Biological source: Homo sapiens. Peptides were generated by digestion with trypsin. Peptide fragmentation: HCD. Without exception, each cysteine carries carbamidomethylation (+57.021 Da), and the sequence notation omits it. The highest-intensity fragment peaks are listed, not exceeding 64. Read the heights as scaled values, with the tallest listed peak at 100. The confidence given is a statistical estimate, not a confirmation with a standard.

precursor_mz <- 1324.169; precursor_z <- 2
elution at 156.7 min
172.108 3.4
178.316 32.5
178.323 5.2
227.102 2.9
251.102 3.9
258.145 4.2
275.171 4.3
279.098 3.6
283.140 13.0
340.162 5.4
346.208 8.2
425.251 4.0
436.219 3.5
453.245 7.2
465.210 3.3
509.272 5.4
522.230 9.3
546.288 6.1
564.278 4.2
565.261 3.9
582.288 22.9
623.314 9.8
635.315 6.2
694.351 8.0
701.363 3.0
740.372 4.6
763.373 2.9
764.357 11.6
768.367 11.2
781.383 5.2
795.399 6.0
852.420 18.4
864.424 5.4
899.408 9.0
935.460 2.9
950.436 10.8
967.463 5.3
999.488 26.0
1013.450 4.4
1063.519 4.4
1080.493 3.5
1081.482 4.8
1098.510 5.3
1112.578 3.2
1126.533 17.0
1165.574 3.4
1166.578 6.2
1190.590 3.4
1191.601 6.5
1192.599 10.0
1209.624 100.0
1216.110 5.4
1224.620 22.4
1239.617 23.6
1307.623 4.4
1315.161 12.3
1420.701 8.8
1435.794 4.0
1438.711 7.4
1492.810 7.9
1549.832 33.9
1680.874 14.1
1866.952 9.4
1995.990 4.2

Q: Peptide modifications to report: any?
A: Modifications to report: none.

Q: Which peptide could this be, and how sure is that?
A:
1. QAPGQGLEWMGGIIPIFGTANYAQK (99%)

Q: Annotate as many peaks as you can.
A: y(11) 1209.624, y(15) 1549.832, y(9) 999.488, int PGQGLE 582.288, y(23) 2+ 1224.620, y(8) 852.420, y(16) 1680.874, int PGQ 283.140, precursor-H2O 2+ 1315.161, b(8)-NH3 764.357, b(9)-NH3 950.436, y(11)-NH3 1192.599, y(5) 623.314, y(17) 1866.952, b(6)-NH3 522.230, b(14)-H2O 1420.701, y(3) 346.208, y(6) 694.351, y(14) 1492.810, b(14) 1438.711, int PGQGL 453.245, b(7)-NH3 635.315, y(7) 795.399, y(23)-NH3 2+ 1216.110, int PGQG 340.162, y(4) 509.272, b(10) 1098.510, b(9) 967.463, b(8) 781.383, b(10)-NH3 1081.482, b(13)-H2O 1307.623, y(2) 275.171, y(2)-NH3 258.145, y(18) 1995.990, y(13) 1435.794, b(10)-H2O 1080.493, a(2) 172.108, b(5)-NH3 465.210, y(10) 1112.578, b(8)-H2O 763.373

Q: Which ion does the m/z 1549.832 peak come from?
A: That peak, m/z 1549.832, is y(15): the last 15 residues (GGIIPIFGTANYAQK), charge 1+.